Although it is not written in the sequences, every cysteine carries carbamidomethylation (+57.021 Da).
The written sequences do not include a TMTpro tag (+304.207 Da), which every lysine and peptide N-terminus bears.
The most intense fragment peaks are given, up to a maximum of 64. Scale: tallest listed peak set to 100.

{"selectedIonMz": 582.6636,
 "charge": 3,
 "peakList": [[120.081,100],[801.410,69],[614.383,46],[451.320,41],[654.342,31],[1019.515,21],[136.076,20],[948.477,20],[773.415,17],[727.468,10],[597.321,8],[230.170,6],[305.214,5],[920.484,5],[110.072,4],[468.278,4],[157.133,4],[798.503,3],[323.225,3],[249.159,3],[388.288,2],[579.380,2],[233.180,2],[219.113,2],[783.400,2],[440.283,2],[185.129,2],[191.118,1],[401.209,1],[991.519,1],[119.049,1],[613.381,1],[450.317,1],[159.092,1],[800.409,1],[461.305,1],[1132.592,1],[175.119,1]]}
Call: YEGFFALYK - high, 99%
PTMs: only the fixed ones; Elemental formula: C74[13C]14H126N12[15N]4O20; Explained intensity: 93%; Protein: Kidney mitochondrial carrier protein 1 isoform X1 (SLC25A30, A0A9F2WBZ9); Organism: Python bivittatus; Measured neutral mass: 1744.969 Da; Stretches of unproven order: none
Fragment ions:
120.081,Imm-F
136.076,Imm-Y
157.133,int AL-CO
185.129,int AL
191.118,int FA-CO
219.113,int FA
305.214,intact tag
440.283,a1
451.320,y1
468.278,b1
597.321,b2
614.383,y2
654.342,b3
727.468,y3
773.415,a4
783.400,b4-H2O
798.503,y4
801.410,b4
920.484,a5
948.477,b5
991.519,a6
1019.515,b6
1132.592,b7

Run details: Sample from Python bivittatus. Sample details: material: heart ventricle tissue; mixed: pooled feeding timepoints (TMT multiplex). Digestion of the proteins employed trypsin. The peptides were measured on Q Exactive HF-X. These are deconvoluted peaks, so an ion of higher charge, the precursor included, can appear at its 1+ m/z.